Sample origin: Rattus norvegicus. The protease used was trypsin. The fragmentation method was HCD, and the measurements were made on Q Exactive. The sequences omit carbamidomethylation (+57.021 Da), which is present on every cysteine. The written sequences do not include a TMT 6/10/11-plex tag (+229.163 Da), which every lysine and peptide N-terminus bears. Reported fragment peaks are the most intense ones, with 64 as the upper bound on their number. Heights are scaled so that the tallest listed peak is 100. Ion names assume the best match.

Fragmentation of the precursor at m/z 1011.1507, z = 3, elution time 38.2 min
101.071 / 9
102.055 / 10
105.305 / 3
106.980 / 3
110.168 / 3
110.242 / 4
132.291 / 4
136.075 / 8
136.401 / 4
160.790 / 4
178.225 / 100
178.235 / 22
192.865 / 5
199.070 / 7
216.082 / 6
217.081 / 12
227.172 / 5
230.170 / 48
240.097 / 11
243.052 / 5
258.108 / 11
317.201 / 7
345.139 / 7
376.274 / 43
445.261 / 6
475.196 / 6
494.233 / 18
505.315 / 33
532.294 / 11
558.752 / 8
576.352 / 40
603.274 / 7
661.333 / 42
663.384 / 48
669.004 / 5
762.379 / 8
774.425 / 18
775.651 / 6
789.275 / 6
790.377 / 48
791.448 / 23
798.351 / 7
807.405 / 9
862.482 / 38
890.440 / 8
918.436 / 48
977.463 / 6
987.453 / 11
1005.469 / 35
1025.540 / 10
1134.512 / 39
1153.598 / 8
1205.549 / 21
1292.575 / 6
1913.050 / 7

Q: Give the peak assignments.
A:
* 101.071 = Q immonium
* 102.055 = E immonium
* 136.075 = Y immonium
* 199.070 = int. SE-H2O
* 217.081 = int. SE
* 230.170 = tag ion
* 240.097 = int. EQ-H2O
* 258.108 = int. EQ
* 317.201 = b1
* 345.139 = int. QSE
* 376.274 = y1
* 445.261 = b2
* 505.315 = y2
* 532.294 = b3
* 576.352 = y3
* 661.333 = b4
* 663.384 = y4
* 762.379 = a5
* 774.425 = y5-NH3
* 790.377 = b5
* 791.448 = y5
* 862.482 = y6
* 890.440 = a6
* 918.436 = b6
* 987.453 = b7-H2O
* 1005.469 = b7
* 1025.540 = y7
* 1134.512 = b8
* 1153.598 = y8
* 1205.549 = b9
* 1292.575 = b10

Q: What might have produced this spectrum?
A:
#1 SQSEEQSEASSEQLEQYAQSAEK (99%)

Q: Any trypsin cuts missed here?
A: No, none.

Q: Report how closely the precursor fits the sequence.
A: The calculated m/z is 1011.1509, so the error is -0.2 ppm.

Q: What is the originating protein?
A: Family with sequence similarity 169, member A (Fam169a, A0A8I6G2A6), residues 605 to 627.